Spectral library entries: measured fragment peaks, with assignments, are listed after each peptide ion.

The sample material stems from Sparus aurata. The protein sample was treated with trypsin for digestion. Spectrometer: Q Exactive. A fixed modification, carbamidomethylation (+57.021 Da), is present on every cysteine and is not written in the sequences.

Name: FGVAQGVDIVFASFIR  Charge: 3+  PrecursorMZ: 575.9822
120.0808 (971) <Imm-F>
123.4978 (32)
129.1022 (79)
131.0099 (30)
138.8073 (29)
140.9363 (32)
155.8189 (27)
156.1129 (53)
157.7686 (26)
158.0922 (38) <y_1-NH3>
159.0766 (35) <int(AS)>
159.1018 (33)
175.1184 (204) <y_1>
177.1021 (30) <a_2>
185.1291 (31)
191.1178 (88) <int(FA-CO)>
200.1027 (90) <int(AQ)>
201.1232 (82)
205.0967 (85) <b_2>
207.1125 (59)
208.5956 (31)
219.1123 (80) <int(FA)>
226.0827 (27)
233.1641 (39)
249.1225 (50)
254.6571 (31)
271.1763 (68) <y_2-NH3>
272.1231 (37) <int(GVD)>
285.1557 (46) <int(QGV)>
288.1335 (96) <int(FAS-H2O)>
288.2032 (54) <y_2>
291.3989 (34)
304.1651 (77) <b_3>
306.1447 (56) <int(FAS)>
321.5713 (31)
324.2162 (31)
352.3486 (33)
375.2025 (32) <b_4>
383.1560 (37)
400.1815 (91) <int(QGVD)>
415.1996 (40)
425.2184 (33)
435.2000 (43)
435.2704 (94) <y_3>
436.1783 (35)
453.2094 (39) <int(FASF)>
468.3423 (31)
471.2187 (40)
503.2595 (98) <b_5>
505.2778 (37) <y_4-NH3>
522.3027 (467) <y_4>
526.1044 (32)
543.2537 (52) <b_6-NH3>
560.2829 (48) <b_6>
593.3394 (640) <y_5>
659.3536 (51) <b_7>
723.3843 (52) <y_6-NH3>
740.4076 (999) <y_6>
774.3751 (251) <b_8>
839.4739 (190) <y_7>
869.4499 (44) <b_9-H2O>
887.4597 (131) <b_9>
952.5499 (41)
1067.5808 (50) <y_9>
1068.5851 (64) <y_9 isotope>
1100.6945 (39)
Probability: 0.99

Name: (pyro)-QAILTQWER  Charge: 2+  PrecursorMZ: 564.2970
78.2658 (84)
86.0968 (999) <Imm-L/I>
107.7475 (99)
112.2889 (95)
113.7182 (96)
116.0095 (105)
161.9052 (92)
169.1420 (101)
175.1183 (106) <y_1>
191.7959 (87)
196.5529 (135)
219.1406 (92)
234.2996 (97)
259.9983 (98)
283.3590 (98)
294.2672 (110)
359.3194 (90)
378.1362 (102)
385.7967 (101)
490.2378 (134) <y_3>
618.2960 (161) <y_4>
719.3426 (305) <y_5>
Probability: 0.99

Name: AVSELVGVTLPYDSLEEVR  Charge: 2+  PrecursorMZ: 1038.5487
171.1124 (103) <b_2>
175.1188 (146) <y_1>
180.8765 (73)
217.0819 (104) <int(SE)>
219.1348 (65)
224.5323 (75)
246.4981 (64)
254.6145 (77)
258.1459 (68) <b_3>
271.5795 (67)
284.7371 (85)
302.5161 (69)
330.1656 (264) <int(SEL)>
348.9230 (76)
369.1764 (112) <b_4-H2O>
387.1858 (146) <b_4>
388.5563 (69)
429.2342 (128) <int(VSEL)>
429.5877 (78)
471.2686 (77)
472.2747 (93) <a_5>
482.2596 (167) <b_5-H2O>
500.2704 (210) <b_5>
651.8853 (70)
656.3630 (87) <b_7>
720.0761 (72)
732.3862 (321) <y_6>
735.7426 (79)
1107.5306 (999) <y_9>
1220.6149 (271) <y_10>
1321.6638 (637) <y_11>
1372.7302 (86)
1420.7268 (129) <y_12>
1477.7533 (710) <y_13>
1576.8199 (200) <y_14>
1635.4583 (83)
2090.3240 (90)
Probability: 0.99